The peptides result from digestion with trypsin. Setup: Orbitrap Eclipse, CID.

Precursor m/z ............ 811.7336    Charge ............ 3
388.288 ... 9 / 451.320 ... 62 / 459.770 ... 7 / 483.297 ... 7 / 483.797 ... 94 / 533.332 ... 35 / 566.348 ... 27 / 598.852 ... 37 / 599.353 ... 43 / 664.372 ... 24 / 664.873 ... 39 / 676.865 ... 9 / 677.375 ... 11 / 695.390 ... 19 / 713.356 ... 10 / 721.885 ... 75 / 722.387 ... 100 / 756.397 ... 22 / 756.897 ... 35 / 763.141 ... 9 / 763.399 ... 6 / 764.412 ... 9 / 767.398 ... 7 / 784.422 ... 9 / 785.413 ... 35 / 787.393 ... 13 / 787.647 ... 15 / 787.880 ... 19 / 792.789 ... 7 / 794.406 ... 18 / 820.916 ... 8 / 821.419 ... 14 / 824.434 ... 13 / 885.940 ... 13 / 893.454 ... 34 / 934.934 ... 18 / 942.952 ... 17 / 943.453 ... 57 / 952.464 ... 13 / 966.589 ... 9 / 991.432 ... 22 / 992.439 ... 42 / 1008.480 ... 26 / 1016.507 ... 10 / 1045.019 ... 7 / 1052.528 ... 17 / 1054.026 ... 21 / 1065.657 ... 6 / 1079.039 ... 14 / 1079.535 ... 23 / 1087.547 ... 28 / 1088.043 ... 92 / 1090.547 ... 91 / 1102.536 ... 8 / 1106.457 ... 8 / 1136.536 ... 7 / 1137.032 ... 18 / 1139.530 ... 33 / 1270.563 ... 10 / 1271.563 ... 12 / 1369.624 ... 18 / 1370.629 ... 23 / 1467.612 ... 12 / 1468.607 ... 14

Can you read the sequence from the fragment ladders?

At charge 3+, a precursor m/z of 811.7336 gives a neutral mass of 2432.179 Da.

With water plus a proton (19.018) as the starting point, the y ladder from the C-terminus reads:
y1 451.320: +432.302 = K(+304.21)
y2 566.348: +115.028 = D
y3 695.390: +129.042 = E
y4 824.434: +129.044 = E
y5 991.432: +166.998 = S(+79.97)
y6 1106.457: +115.025 = D
y? 1467.612: +361.155 = a stretch that the mass alone does not identify
From the final y ion to the whole peptide (MH+): 965.57 = a stretch that the mass alone does not identify

b series, N-terminal end first, starting from the mass of a proton (1.007):
b? 966.589: +965.582 = a stretch that the mass alone does not identify
b? 1065.657: +99.068 = V

From b 1065.657, y 1106.457 and the neutral mass: 262.08 = a gap that may be D + F, or D + M(+15.99), or M + M (this step gives no order)

From these steps alone: (965.582 Da)V(262.08 Da)DS[Phospho]EEDK[TMTpro].

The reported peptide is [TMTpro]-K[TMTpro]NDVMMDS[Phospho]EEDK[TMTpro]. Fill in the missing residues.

[TMTpro]-K[TMTpro]ND accounts for the 965.582 gap (calc. 965.579).
MM accounts for the 262.08 gap (calc. 262.081).
The peptide's calculated mass is 2432.179 Da.

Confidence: 99%
Peaks accounted for:
451.320  y1 +K[TMTpro]
566.348  y2 +D
695.390  y3 +E
824.434  y4 +E
991.432  y5 +S[Phospho]
1106.457  y6 +D
1467.612  y9 +VMM
966.589  b3 +[TMTpro]-K[TMTpro]ND
483.797  b3^2
1065.657  b4 +V
533.332  b4^2
598.852  b5^2 +M
664.372  b6^2 +M
721.885  b7^2 +D
677.375  y3-H2O
893.454  y5-H3PO4
1008.480  y6-H3PO4
1139.530  y7-H3PO4
1270.563  y8-H3PO4
1369.624  y9-H3PO4
756.397  b8-H3PO4^2
820.916  b9-H3PO4^2
942.952  b11-H3PO4^2
599.353  b5^2+i
664.873  b6^2+i
722.387  b7^2+i
756.897  b8-H3PO4^2+i
821.419  b9-H3PO4^2+i
1271.563  y8-H3PO4+i
1370.629  y9-H3PO4+i
1468.607  y9+i